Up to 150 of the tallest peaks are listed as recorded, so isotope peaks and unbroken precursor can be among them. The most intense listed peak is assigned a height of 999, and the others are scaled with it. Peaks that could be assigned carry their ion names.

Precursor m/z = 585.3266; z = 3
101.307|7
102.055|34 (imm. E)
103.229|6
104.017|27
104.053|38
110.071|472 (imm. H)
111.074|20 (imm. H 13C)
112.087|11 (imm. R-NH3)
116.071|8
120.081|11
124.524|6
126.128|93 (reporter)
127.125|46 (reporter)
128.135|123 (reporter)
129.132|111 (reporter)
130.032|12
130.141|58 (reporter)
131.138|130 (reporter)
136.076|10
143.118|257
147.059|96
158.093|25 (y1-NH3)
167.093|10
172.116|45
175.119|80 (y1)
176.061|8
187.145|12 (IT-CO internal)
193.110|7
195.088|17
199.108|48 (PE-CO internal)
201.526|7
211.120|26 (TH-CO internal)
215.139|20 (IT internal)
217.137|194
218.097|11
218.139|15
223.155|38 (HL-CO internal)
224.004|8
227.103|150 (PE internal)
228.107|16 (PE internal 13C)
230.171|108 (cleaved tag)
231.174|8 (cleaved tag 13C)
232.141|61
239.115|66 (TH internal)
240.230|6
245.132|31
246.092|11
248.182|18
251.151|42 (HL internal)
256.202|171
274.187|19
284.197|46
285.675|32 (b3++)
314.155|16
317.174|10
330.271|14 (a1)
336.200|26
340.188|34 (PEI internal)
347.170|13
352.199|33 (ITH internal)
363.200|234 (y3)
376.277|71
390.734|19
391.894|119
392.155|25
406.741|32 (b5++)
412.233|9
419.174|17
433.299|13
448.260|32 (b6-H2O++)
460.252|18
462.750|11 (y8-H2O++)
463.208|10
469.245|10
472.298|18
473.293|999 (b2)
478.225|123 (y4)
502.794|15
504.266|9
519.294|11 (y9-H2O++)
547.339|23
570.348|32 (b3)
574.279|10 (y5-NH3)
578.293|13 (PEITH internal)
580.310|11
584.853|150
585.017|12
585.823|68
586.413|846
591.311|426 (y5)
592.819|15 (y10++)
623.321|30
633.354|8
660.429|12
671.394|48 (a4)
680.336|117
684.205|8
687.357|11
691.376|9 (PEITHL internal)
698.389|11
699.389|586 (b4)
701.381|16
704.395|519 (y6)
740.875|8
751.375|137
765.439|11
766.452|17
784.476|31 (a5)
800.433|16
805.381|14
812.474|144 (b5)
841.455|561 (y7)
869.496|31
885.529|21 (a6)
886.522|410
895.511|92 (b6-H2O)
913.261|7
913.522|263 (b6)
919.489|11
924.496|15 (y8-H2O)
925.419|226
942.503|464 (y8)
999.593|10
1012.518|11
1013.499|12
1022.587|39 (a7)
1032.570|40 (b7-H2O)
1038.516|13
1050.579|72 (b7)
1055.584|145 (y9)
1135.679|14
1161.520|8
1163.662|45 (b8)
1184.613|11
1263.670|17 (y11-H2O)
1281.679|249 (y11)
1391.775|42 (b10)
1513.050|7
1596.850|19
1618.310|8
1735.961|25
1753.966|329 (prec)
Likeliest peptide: K(tmt)DPEITHLIDSTR
Confidence in the match: fairly confident
PTMs: a TMT 6/10/11-plex tag on K1; Error: +0.4 ppm; Intensity explained: 66%; Backbone bonds with an ion: 10 of 12; Protein match: Carboxypeptidase M (Cpm, Q80V42); Taxon: Mus musculus; Neutral mass: 1752.958 Da; Stretches of unproven order: K1-D2, S11-T12

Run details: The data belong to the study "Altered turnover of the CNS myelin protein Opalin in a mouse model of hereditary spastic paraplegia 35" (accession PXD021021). The sample was obtained from Mus musculus. Sample conditions: material: brain myelin; mixed conditions: wild type and FA2H knockout at 6, 13 and 17 months. Proteins were digested with trypsin. Data were collected on LTQ Orbitrap Velos. Note that fragments of known charge are reported as if singly charged.